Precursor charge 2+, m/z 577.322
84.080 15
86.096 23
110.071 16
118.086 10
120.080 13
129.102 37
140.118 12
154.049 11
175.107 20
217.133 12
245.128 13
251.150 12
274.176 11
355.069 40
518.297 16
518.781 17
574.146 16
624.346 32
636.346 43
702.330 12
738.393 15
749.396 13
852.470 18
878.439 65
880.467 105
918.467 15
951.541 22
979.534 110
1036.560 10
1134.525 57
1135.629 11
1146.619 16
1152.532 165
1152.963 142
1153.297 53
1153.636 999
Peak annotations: y(1) 118.086; y(2) 175.107; y(3) 274.176; y(5) 518.297; b(5) 636.346; b(7) 880.467; b(8) 979.534; b(9) 1036.560; b(9)++ 518.781; a(7) 852.470; a(8) 951.541; p 1153.636; K-NH3 immonium 84.080; L/I immonium 86.096; H immonium 110.071; F immonium 120.080
Candidate peptides:
#1 KQHLEPFVGV (probable)
Bond coverage: 4 of 9
Precursor neutral mass: 1152.629 Da
Stretches of unproven order: K1-E5, P6-F7

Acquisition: Biological source: Homo sapiens. Recorded for this sample: run type: fraction series; strain: SK-N-MC expressing HLA-A*02:01; material: cells; health: Ewing sarcoma; treatment: untreated; extract: HLA class I peptides (bb7.2 immunoprecipitation); fraction: 2. No protease digestion was performed before the peptides were measured. Instrument used: Orbitrap Fusion.